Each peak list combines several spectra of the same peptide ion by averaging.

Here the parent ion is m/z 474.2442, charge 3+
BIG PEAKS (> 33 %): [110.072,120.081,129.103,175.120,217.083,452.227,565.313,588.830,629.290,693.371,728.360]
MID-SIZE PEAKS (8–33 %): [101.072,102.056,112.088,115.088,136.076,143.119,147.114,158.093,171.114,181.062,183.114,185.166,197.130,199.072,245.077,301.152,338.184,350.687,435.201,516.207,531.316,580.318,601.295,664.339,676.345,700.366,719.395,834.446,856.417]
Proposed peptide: DEDRLVQLNYR
P(correct): 99%
Modifications: none; Formula: C60H97N19O21; Theoretical neutral mass: 1419.7106 Da; Order taken from the database: D1-E2
Marked peaks: Q immonium 101.072, E immonium 102.056, R-NH3 immonium 112.088, Y immonium 136.076, y1-NH3 158.093, y1 175.120, a2 217.083, b2 245.077, y2 338.184, y3-NH3 435.201, y3 452.227, b4 516.207, y8 2+ 531.316, y4 565.313, y9-NH3 2+ 580.318, y9 2+ 588.830, a5 601.295, b5 629.290, y5-NH3 676.345, y5 693.371, a6 700.366, b6 728.360, b7 856.417

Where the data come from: Sample species: Escherichia coli. Fragmentation mode: HCD.